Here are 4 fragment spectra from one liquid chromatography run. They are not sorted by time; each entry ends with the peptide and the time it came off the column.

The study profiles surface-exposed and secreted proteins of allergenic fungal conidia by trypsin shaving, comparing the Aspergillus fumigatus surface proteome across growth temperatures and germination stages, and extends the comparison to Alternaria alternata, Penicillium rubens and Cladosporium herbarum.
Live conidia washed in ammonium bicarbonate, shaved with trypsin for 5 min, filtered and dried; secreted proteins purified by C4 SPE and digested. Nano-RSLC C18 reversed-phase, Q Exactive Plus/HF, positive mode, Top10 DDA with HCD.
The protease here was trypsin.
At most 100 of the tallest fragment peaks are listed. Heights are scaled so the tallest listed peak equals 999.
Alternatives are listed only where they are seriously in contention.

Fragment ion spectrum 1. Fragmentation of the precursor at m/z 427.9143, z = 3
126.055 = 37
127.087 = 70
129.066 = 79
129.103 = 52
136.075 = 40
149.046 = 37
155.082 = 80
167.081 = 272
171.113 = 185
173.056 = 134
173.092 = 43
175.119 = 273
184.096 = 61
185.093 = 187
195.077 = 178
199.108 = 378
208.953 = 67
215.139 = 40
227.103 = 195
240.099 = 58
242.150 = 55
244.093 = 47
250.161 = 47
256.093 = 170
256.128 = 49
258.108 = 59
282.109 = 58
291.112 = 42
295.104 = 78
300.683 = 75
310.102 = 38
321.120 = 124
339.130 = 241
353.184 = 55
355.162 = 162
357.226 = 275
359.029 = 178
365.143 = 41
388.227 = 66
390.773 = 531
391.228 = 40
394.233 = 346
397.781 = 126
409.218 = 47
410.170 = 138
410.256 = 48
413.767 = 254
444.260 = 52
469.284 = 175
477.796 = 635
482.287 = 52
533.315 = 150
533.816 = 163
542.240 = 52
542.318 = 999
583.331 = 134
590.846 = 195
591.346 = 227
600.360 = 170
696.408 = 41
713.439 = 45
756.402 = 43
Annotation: 155.082 int. TA-H2O, 171.113 a2, 173.092 int. TA, 175.119 y1, 199.108 b2, 215.139 int. IT, 227.103 int. PE, 240.099 int. EQ-H2O, 242.150 int. QL, 250.161 y4++, 258.108 int. EQ, 300.683 y5++, 355.162 int. PEQ, 357.226 y6++, 394.233 y10+++, 413.767 y7++, 469.284 y8-NH3++, 477.796 y8++, 482.287 y4-NH3, 533.315 y9-H2O++, 533.816 y9-H2O++ iso1, 542.318 y9++, 583.331 y5-NH3, 590.846 y10++, 591.346 y10++ iso1, 600.360 y5, 713.439 y6
Proposed peptide: TPEQLITAPRR - firm
Eluted at 21.6 min

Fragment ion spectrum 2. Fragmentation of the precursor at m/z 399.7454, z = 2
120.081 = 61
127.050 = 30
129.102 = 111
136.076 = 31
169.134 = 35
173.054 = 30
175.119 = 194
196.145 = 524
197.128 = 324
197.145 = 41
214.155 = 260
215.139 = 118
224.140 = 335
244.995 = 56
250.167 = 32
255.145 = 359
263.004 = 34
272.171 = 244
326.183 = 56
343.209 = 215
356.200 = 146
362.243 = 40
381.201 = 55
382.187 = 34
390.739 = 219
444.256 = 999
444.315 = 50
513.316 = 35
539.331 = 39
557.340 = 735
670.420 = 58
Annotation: 175.119 y1, 197.128 int. IT-H2O, 214.155 a2, 215.139 int. IT, 224.140 b2-H2O, 255.145 y2-NH3, 272.171 y2, 326.183 y3-NH3, 343.209 y3, 390.739 parent-H2O++, 444.256 y4, 539.331 y5-H2O, 557.340 y5, 670.420 y6
Proposed peptide: QLITAPR - firm
Eluted at 20.2 min

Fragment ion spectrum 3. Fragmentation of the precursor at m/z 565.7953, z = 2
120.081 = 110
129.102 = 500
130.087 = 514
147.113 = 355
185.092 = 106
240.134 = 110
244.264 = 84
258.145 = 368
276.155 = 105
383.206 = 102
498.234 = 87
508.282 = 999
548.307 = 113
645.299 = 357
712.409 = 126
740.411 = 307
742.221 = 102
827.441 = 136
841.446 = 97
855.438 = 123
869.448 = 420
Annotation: 120.081 immonium F, 129.102 y1-H2O, 130.087 y1-NH3, 147.113 y1, 185.092 a2, 258.145 y2-H2O, 276.155 y2, 383.206 int. PER, 498.234 b4, 508.282 y8++, 645.299 b5, 740.411 int. PERFPL, 827.441 a7, 855.438 b7
Proposed peptide: DPERFPLEK - firm
Eluted at 23.4 min

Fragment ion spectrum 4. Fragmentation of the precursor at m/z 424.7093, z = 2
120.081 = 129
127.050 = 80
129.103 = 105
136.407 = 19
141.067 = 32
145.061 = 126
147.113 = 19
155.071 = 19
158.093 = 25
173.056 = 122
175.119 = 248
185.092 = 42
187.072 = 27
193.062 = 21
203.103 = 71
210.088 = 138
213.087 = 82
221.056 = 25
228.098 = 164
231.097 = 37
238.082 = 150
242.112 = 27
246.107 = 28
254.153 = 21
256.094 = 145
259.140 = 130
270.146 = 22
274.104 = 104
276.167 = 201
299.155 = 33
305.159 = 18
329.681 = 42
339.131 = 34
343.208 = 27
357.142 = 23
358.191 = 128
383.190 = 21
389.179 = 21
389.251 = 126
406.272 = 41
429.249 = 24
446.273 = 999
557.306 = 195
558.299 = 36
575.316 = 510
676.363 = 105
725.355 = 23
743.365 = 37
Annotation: 145.061 a2, 158.093 y1-NH3, 173.056 b2, 175.119 y1, 187.072 int. EG, 203.103 int. TE-CO, 213.087 int. TE-H2O, 231.097 int. TE, 246.107 a3, 256.094 b3-H2O, 259.140 y2-NH3, 274.104 b3, 276.167 y2, 329.681 y6-H2O++, 358.191 y7-H2O++, 389.251 y3, 429.249 y4-NH3, 446.273 y4, 557.306 y5-H2O, 575.316 y5, 676.363 y6
Proposed peptide: DGTEGLTR - firm
Eluted at 14.8 min